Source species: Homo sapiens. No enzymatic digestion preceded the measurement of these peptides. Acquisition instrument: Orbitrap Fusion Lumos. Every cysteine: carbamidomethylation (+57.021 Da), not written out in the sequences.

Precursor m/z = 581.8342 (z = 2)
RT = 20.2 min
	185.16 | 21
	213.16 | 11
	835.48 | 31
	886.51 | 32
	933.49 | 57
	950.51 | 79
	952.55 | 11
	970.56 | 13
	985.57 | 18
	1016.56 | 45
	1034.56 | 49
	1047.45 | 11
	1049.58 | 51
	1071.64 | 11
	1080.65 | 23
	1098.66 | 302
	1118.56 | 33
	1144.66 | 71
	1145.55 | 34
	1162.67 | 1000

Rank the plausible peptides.
IVDEKM(+15.99)RKK
Match probability: 0.99
Competing matches: n/a

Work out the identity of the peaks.
a2 (185.16) | b2 (213.16) | y6 (835.48) | y7-CH4SO (886.51) | y7-NH3 (933.49) | y7 (950.51) | b8-CH4SO (952.55) | y8-CH4SO (985.57) | b8 (1016.56) | y8 (1049.58) | parent (1162.67)

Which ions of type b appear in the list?
b2 and b8.

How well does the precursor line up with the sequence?
That is an error of -0.1 ppm, since the calculated m/z is 581.8343.